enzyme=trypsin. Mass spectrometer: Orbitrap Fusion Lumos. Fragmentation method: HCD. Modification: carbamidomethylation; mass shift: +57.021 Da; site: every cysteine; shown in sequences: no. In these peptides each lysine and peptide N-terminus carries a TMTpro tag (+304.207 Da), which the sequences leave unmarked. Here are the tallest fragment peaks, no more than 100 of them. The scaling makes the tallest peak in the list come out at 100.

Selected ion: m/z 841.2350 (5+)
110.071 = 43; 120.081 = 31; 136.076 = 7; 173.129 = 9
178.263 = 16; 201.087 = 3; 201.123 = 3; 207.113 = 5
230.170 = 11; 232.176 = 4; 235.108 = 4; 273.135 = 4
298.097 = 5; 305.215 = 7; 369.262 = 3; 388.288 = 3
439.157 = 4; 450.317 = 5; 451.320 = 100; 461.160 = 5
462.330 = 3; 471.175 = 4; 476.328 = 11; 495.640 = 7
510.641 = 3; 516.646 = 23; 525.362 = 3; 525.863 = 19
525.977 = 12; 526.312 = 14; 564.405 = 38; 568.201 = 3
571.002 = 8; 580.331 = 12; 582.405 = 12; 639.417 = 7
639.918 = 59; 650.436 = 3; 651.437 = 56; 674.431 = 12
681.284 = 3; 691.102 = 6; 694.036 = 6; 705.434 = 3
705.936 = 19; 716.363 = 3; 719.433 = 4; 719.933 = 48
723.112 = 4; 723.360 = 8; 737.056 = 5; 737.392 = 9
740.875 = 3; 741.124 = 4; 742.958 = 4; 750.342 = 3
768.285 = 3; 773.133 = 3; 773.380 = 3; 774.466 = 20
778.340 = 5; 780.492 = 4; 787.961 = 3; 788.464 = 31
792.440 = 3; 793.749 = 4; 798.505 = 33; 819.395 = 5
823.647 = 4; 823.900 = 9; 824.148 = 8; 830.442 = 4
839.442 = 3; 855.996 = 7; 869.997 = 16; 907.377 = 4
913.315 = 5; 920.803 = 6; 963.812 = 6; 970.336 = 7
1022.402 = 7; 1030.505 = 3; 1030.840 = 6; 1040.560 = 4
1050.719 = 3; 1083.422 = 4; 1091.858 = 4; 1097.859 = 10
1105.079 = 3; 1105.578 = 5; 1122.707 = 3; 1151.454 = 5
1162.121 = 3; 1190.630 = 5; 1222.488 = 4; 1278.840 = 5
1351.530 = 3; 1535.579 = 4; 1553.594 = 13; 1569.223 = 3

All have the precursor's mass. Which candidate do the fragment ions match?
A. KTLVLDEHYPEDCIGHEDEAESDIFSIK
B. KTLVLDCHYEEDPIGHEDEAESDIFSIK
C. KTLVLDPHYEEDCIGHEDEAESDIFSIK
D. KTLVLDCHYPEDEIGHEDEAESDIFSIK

D, peptide KTLVLDCHYPEDEIGHEDEAESDIFSIK.

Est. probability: 99%
Assigned peaks: {"451.320": "y1", "564.405": "y2", "651.437": "y3", "798.505": "y4", "369.262": "b1^2", "476.328": "b3^2", "1050.719": "b4", "525.863": "b4^2", "582.405": "b5^2", "1278.840": "b6", "639.918": "b6^2", "719.933": "b7^2", "788.464": "b8^2", "525.977": "b8^3", "869.997": "b9^2", "580.331": "b9^3", "1040.560": "b12^2", "694.036": "b12^3", "1105.079": "b13^2", "737.056": "b13^3", "793.749": "b15^3", "839.442": "b16^3", "920.803": "b18^3", "963.812": "b19^3", "1030.505": "b21^3", "1097.859": "b23^3", "780.492": "y4-H2O", "173.129": "int SI-CO", "201.087": "int EA", "201.123": "int SI", "207.113": "int FS-CO", "235.108": "int FS", "298.097": "int CH", "439.157": "int GHED", "461.160": "int CHY", "471.175": "int PEDE", "110.071": "immonium H", "120.081": "immonium F", "136.076": "immonium Y", "305.215": "tag ion", "526.312": "b8^3 M+1", "737.392": "b13^3 M+1", "1030.840": "b21^3 M+1", "1105.578": "b13^2 M+1"}